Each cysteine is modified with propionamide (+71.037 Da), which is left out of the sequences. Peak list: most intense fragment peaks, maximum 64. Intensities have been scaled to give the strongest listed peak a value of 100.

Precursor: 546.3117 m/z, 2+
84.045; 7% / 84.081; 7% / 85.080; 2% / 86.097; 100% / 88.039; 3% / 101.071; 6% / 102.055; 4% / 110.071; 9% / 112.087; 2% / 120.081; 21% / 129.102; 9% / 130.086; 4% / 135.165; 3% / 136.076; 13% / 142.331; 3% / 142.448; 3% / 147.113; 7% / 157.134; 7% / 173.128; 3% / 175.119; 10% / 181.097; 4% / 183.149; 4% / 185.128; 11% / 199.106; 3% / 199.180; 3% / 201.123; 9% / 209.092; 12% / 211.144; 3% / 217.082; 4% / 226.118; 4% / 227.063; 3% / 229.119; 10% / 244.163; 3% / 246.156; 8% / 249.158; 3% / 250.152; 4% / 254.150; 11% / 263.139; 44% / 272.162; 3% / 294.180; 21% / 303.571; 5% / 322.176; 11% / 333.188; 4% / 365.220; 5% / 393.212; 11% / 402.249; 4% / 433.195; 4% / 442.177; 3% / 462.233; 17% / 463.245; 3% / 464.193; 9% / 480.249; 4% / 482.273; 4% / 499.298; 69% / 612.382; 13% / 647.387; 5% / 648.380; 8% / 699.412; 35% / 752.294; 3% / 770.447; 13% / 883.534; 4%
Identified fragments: y1+ (175.119) | y2+ (246.156) | y4+ (402.249) | y5+ (499.298) | y5++ (250.152) | y6+ (612.382) | y7+ (699.412) | y8+ (770.447) | y9+ (883.534) | b2+ (209.092) | b3+ (322.176) | b4+ (393.212) | b5+ (480.249) | y5-NH3+ (482.273) | b5-H2O+ (462.233) | a1+ (84.045) | a2+ (181.097) | a3+ (294.180) | a4+ (365.220) | internal-IA-CO (157.134) | internal-SL-CO (173.128) | internal-PI-CO (183.149) | internal-IA (185.128) | internal-SL (201.123) | internal-PI (211.144) | internal-PGV (254.150) | internal-IAS (272.162) | immonium L/I (86.097) | immonium Q (101.071) | immonium R-NH3 (112.087)
Rank 1: [Gln->pyro-Glu]-QPIASLPGVAR
Estimated confidence: 0.99
Chemical formula: C49H82N14O14
Calculated mass: 1090.6135 Da
Cleavages seen: 8 of 10
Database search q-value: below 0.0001
Organism: Bos taurus
Order not shown by the fragments: Q1-P2, G8-V9

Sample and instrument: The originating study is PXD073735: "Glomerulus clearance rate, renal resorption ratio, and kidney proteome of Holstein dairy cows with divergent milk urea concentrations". Sample: Bos taurus. The sample: strain: German Holstein; material: kidney cortex and medulla; medium: total mixed ration, 15% crude protein. Protein digestion was performed with trypsin. The measurements were made on Q Exactive HF.